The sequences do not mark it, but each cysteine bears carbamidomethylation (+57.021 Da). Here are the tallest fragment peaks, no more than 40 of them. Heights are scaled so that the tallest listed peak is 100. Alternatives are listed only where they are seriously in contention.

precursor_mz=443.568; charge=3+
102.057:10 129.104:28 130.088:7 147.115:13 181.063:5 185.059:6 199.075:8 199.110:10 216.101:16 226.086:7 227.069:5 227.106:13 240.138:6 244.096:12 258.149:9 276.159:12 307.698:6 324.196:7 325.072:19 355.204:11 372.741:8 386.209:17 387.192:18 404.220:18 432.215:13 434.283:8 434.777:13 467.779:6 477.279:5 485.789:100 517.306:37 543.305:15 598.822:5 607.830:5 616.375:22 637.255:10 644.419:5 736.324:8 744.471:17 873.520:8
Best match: NEDPEKVIQEK, probability 0.99
PTMs: none
Calculated mass: 1327.6620 Da
Intensity explained: 79%
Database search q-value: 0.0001
Observed mass: 1327.682 Da
Stretches of unproven order: none
Fragment ions: 102.057 is imm E | 129.104 is y1-18 | 130.088 is y1-17 | 147.115 is y1 | 199.110 is internal-PE-28 | 216.101 is a2 | 226.086 is b2-18 | 227.069 is b2-17 | 227.106 is internal-PE | 244.096 is b2 | 258.149 is y2-18 | 276.159 is y2 | 324.196 is y8^3 | 355.204 is internal-PEK | 372.741 is y6^2 | 386.209 is y3-18 | 387.192 is y3-17 | 404.220 is y3 | 477.279 is y8-17^2 | 485.789 is y8^2 | 517.306 is y4 | 543.305 is y9^2 | 598.822 is y10-18^2 | 607.830 is y10^2 | 616.375 is y5 | 744.471 is y6 | 873.520 is y7

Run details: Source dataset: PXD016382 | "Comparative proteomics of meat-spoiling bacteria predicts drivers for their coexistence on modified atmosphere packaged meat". Conditions of this sample: material: bacterial cells; medium: meat simulation medium; time: exponential growth phase. The proteins had been digested by trypsin. Mass spectrometer: Q Exactive HF-X. Fragmentation method: HCD.